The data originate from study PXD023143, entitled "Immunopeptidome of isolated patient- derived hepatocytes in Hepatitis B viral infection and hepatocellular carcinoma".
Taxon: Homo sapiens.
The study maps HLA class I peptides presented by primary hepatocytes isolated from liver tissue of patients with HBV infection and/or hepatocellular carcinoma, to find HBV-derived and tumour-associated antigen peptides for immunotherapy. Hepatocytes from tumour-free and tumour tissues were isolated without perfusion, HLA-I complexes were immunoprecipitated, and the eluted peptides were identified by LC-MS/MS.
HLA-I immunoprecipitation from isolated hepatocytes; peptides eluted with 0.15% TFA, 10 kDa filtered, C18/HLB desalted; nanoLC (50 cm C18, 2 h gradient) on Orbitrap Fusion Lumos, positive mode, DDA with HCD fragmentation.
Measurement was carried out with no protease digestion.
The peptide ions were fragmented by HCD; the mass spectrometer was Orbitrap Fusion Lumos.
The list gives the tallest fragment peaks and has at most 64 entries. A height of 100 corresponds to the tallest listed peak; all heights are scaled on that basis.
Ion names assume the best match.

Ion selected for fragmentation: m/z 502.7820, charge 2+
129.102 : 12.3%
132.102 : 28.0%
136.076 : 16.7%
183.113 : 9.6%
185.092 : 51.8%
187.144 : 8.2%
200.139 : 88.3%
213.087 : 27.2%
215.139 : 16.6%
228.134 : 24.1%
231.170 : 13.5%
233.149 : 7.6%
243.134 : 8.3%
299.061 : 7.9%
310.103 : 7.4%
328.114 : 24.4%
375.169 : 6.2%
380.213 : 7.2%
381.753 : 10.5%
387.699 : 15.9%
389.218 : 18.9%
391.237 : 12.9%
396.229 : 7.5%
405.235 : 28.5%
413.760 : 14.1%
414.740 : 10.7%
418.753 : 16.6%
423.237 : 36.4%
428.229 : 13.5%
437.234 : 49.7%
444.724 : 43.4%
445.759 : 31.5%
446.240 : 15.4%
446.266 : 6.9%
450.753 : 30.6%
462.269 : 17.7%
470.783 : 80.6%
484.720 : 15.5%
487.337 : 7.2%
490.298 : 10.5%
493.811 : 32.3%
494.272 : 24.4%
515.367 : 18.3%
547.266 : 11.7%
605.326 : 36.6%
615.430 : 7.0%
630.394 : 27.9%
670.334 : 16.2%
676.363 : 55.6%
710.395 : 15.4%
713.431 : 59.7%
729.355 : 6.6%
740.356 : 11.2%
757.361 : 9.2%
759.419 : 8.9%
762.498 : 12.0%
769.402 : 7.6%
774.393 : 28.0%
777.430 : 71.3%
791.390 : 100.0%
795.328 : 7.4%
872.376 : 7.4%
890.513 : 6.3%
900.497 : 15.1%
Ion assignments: 200.139 a2, 470.783 prec-CH4SO++, 777.430 y6, 713.431 y6-CH4SO, 437.234 b7++, 445.759 y7++, 774.393 b6, 132.102 y1, 630.394 y5, 494.272 prec-NH3++, 228.134 b2, 389.218 y6++, 515.367 y4, 387.699 b6++, 710.395 b6-CH4SO, 413.760 y7-CH4SO++, 428.229 b7-H2O++, 231.170 y2, 547.266 int(M[+15.9949]DRK), 757.361 b6-NH3, 759.419 y6-H2O, 380.213 y6-H2O++, 890.513 y7, 375.169 b3
Proposed peptide: NLM[+15.9949]DRKVL (0.99)
PTMs: oxidation on M3 | Calculated mass: 1003.5485 Da | From protein: Zinc finger CCCH-type antiviral protein 1 (ZC3HAV1, Q7Z2W4) | Residues: 192-199 | Protein's organism: Homo sapiens | Precursor neutral mass: 1003.549 Da